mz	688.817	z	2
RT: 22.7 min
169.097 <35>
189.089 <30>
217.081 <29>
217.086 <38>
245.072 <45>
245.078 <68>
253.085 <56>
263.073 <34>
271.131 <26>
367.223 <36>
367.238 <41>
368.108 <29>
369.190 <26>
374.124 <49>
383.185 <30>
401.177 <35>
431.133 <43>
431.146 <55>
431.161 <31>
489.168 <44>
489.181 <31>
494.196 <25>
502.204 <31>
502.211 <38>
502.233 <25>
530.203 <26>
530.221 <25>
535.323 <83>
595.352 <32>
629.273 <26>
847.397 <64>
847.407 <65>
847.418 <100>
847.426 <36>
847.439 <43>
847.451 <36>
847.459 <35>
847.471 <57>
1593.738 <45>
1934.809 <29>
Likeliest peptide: DEEGVPAVVIDM(+15.99)S
Match probability: 99%
Explained intensity: 26%
Cleavages seen: 6 of 12
Source protein: Plastin-2 (LCP1, P13796)
Taxon: Homo sapiens
Order taken from the database: D1-E2, P6-I10, M12-S13
Fragment annotation:
253.085  y_2
368.108  y_3
847.426  y_8
245.078  b_2
374.124  b_3
431.146  b_4
530.203  b_5
189.089  y_2-CH4SO
217.081  a_2
367.238  internal-VPAV

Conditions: organism=Homo sapiens. The sample: run type: fraction series; strain: IHW09090; material: HLA-homozygous B lymphoblastoid cells; medium: RPMI with 15% fetal bovine serum and sodium pyruvate; extract: HLA-DQ-bound peptides (SPVL3 antibody affinity eluate); fraction: RP-HPLC fraction 20. The peptides were not produced by a protease digestion step. Instrument | TripleTOF 5600.